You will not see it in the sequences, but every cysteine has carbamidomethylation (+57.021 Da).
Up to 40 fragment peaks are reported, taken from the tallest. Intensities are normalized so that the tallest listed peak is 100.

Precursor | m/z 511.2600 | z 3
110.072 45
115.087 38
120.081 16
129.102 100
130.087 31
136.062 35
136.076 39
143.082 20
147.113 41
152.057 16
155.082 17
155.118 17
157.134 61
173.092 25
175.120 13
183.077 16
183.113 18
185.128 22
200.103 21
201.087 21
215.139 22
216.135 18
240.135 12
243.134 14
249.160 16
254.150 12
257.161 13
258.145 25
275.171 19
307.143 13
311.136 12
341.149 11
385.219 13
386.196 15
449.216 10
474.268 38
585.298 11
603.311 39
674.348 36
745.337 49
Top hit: SKLEGDDLAEAQQK
Reliability: very high, 99%
Chemical formula: C63H106N18O26
Calculated mass: 1530.7526 Da
Precursor mass error: +3.7 ppm
Matched intensity: 44%
Backbone bonds with an ion: 8 of 13
Stretches of unproven order: S1-K2, L3-G5, A11-Q12
Peaks accounted for: 129.102 y1-H2O, 745.337 b7, 147.113 y1, 603.311 y5, 474.268 y4, 674.348 y6, 130.087 y1-NH3, 258.145 b5++, 275.171 y2, 216.135 b2, 307.143 b6-NH3++, 385.219 y3-H2O, 257.161 y2-H2O, 585.298 y5-H2O

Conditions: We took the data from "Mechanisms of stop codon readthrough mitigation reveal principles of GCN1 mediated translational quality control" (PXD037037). The study's record names Caenorhabditis elegans and Homo sapiens. Digestion of the proteins employed trypsin. Which instrument and fragmentation? Q Exactive HF and HCD.